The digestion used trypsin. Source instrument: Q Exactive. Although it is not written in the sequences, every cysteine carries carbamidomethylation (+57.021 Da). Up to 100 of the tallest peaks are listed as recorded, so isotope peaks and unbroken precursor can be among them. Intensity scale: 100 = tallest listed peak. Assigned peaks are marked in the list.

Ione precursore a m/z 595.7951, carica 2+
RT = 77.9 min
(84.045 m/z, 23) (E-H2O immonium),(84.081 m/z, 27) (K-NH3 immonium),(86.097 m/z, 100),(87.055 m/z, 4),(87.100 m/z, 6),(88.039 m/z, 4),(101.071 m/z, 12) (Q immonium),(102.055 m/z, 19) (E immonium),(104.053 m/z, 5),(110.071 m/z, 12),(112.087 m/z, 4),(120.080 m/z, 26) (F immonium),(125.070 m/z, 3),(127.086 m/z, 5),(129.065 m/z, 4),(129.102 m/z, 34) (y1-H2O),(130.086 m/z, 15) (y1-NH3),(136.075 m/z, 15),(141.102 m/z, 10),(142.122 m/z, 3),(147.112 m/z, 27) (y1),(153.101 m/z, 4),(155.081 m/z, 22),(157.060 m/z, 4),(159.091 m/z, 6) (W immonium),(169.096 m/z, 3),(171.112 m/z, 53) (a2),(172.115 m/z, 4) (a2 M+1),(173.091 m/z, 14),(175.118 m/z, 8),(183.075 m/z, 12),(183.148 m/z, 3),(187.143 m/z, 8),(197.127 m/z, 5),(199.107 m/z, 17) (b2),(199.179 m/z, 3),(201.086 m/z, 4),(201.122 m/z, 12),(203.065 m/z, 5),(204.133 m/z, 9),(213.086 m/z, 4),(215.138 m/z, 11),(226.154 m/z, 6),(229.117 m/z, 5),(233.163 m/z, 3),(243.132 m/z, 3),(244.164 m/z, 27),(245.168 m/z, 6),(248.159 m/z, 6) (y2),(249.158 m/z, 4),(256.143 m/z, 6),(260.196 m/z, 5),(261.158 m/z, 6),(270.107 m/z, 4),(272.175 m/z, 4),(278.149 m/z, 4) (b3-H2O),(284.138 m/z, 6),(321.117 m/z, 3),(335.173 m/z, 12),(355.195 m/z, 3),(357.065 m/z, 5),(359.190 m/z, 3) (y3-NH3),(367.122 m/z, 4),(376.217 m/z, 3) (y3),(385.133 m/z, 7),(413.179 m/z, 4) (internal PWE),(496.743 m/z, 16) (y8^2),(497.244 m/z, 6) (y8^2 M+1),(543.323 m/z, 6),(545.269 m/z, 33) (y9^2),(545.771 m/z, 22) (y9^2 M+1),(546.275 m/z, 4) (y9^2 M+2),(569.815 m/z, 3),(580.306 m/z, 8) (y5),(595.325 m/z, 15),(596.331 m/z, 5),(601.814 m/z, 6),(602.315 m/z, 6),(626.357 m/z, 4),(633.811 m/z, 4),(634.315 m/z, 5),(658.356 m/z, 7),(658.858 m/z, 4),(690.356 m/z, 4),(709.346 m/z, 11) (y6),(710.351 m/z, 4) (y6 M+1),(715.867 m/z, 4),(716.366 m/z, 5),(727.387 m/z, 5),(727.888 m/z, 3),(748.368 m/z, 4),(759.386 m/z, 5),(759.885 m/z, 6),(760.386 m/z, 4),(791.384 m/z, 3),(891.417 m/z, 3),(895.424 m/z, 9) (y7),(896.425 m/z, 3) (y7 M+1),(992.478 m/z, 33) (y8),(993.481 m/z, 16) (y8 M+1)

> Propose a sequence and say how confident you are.
TPPWEGFQTK, almost certain, 99%

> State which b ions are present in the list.
b2.

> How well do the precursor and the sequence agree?
From the calculated m/z, 595.7957, an error of -0.9 ppm follows.

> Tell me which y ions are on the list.
y1, y2, y3, y5, y6, y7, y8 and y9.